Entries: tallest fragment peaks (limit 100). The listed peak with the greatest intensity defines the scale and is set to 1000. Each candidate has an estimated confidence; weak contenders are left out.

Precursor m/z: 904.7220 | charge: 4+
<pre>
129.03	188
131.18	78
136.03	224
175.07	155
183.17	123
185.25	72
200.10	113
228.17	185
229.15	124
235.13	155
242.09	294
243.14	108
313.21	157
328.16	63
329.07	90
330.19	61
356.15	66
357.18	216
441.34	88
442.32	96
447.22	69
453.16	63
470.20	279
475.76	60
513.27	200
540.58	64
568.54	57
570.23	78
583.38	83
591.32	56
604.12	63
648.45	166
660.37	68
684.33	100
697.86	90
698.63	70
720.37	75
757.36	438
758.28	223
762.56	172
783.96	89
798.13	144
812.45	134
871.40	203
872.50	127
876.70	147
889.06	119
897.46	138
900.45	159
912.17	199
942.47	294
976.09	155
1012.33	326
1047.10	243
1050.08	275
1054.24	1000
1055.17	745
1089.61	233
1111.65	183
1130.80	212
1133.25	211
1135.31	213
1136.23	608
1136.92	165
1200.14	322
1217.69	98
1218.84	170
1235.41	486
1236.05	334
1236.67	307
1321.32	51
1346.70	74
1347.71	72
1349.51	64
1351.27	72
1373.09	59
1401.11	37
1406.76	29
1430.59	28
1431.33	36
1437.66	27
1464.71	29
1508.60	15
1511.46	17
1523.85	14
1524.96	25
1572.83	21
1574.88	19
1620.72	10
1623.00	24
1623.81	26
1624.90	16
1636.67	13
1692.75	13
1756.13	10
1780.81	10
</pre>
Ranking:
1. GAVEIIFKGHQDVEAAQAE[Methyl]YVEKFANPFPAAVR, moderate, 70%
2. GAVEIIFKGHQDVEAAQAEYVE[Methyl]KFANPFPAAVR, very low, 15%
Organism: Mus musculus
Observed mass: 3614.859 Da
Explained peaks (top candidate): b2+ (129.03); Imm-Y (136.03); y1+ (175.07); a3+ (200.10); b3+ (228.17); y3-NH3+ (328.16); b4+ (357.18); b5-NH3+ (453.16); b5+ (470.20); y5+ (513.27); b6+ (583.38); b11++ (591.32); b12++ (648.45); y6+ (660.37); b13++ (697.86); y7+ (757.36); y7+ M+1 (758.28); b14++ (762.56); b15++ (798.13); y8+ (871.40); y8+ M+1 (872.50); y15++ (876.70); b17++ or b9-H2O+ (897.46); parent-H2O++++ (900.45); y16++ (912.17); y9+ (942.47); y17++ (976.09); y27+++ (1012.33); y19++ (1047.10); y10+ (1089.61); y20++ (1111.65); b22++ (1200.14); y11+ (1217.69); y22++ (1218.84); y12+ (1346.70); y12+ M+1 (1347.71); y24++ (1351.27); b25++ (1373.09)

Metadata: Peptides were generated by digestion with trypsin. Fragmentation was carried out by HCD, with Orbitrap Fusion as the instrument. Low-resolution MS/MS; allow 0.5 m/z on fragment masses.